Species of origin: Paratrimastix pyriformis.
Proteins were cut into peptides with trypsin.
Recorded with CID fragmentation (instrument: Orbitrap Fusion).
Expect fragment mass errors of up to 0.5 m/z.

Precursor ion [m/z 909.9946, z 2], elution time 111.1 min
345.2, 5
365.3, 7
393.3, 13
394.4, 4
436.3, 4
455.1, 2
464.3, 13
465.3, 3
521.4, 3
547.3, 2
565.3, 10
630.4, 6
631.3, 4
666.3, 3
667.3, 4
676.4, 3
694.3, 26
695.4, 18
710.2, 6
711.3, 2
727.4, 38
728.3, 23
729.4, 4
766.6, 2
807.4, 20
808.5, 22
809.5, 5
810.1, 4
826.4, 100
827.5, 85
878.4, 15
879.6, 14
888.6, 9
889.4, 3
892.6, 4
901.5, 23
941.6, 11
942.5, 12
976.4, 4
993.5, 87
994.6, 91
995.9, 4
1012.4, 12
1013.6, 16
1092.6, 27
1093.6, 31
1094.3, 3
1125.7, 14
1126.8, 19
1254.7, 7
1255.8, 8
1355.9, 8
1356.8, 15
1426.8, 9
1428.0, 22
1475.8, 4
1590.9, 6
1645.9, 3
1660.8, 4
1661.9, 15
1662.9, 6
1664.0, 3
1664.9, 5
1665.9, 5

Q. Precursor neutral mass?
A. 1817.975 Da, from (m/z − 1.00728) × 2.

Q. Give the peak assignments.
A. y3 345.2 | y6 630.4 | y7 727.4 | y8 826.4 | y9 941.6 | y10 1012.4 | y11 1125.7 | y12 1254.7 | y14 1426.8 | b1 393.3 | b2 464.3 | b3 565.3 | b4 694.3 | b5 807.4 | b6 878.4 | b7 993.5 | b8 1092.6 | y8-H2O 808.5 | y10-H2O 994.6 | b3-H2O 547.3 | b4-H2O 676.4 | a1 365.3 | a2 436.3 | a4 666.3 | b1 iso1 394.4 | b2 iso1 465.3 | y7 iso1 728.3

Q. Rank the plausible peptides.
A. [TMT6plex]-YATELADVPGVEAVR
Estimated confidence: 99%

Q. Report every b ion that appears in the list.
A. b1, b2, b3, b4, b5, b6, b7 and b8.

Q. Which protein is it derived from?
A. Mannosyl-oligosaccharide glucosidase (PAPYR_18, A0ABQ8UWK2), residues 749 to 763.